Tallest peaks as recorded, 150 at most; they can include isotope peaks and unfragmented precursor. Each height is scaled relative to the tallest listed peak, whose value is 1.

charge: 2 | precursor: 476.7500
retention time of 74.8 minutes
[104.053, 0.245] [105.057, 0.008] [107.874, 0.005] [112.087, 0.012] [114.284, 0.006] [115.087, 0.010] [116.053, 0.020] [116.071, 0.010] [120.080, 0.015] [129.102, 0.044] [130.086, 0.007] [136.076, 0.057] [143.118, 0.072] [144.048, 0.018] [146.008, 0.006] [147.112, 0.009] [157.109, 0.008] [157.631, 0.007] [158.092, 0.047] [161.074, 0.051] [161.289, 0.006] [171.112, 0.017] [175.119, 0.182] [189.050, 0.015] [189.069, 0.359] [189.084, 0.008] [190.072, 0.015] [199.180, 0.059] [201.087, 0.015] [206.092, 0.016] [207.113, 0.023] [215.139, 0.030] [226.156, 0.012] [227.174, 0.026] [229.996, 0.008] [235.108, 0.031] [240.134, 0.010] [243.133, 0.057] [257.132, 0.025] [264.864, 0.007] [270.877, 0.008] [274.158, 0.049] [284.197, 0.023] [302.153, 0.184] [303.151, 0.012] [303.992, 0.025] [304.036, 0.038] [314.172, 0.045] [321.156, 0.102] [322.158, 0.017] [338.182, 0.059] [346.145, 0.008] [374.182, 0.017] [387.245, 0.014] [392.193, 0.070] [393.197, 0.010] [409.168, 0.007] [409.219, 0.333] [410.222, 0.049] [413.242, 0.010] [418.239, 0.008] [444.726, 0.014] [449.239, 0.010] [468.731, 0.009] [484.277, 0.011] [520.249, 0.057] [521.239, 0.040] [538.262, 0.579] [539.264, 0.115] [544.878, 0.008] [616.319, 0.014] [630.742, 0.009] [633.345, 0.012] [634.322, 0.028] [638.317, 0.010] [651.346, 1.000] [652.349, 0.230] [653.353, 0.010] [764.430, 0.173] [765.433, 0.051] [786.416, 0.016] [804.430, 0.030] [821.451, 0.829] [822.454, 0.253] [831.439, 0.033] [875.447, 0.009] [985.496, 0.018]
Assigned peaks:
y1: 175.119
y2: 338.182
y3: 409.219
y4: 538.262
y5: 651.346
y6: 764.430
y7: 821.451
b2: 189.069
b3: 302.153
y1-H2O: 157.109
y1-NH3: 158.092
y2-NH3: 321.156
y3-NH3: 392.193
y4-H2O: 520.249
y4-NH3: 521.239
y5-NH3: 634.322
y7-NH3: 804.430
a2: 161.074
a3: 274.158
internal-GI-CO: 143.118
internal-GI: 171.112
internal-IL-CO: 199.180
internal-EA: 201.087
internal-AY-CO: 207.113
internal-LE-CO: 215.139
internal-IL: 227.174
internal-AY: 235.108
internal-LE: 243.133
internal-GIL: 284.197
internal-LEA: 314.172
internal-GILE: 413.242
imm. M: 104.053
imm. R-NH3: 112.087
imm. Y: 136.076
imm. M M+1: 105.057
b2 M+1: 190.072
y2-NH3 M+1: 322.158
y3-NH3 M+1: 393.197
y3 M+1: 410.222
y4 M+1: 539.264
y5 M+1: 652.349
y5 M+2: 653.353
y6 M+1: 765.433
y7 M+1: 822.454
Proposed sequence: MGILEAYR (confident)
Mods: none
Chemical formula: C42H69N11O12S
Monoisotopic mass: 951.4848 Da
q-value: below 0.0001
Source protein: DNA gyrase subunit A (gyrA, A0ABN0BA72)
Protein positions: 228-235

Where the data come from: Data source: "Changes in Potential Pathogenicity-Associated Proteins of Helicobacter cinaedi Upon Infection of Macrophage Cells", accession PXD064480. The sample is from Helicobacter cinaedi CCUG 18818 = ATCC BAA-847. Proteins were subjected to digestion with trypsin. Which instrument? Q Exactive HF.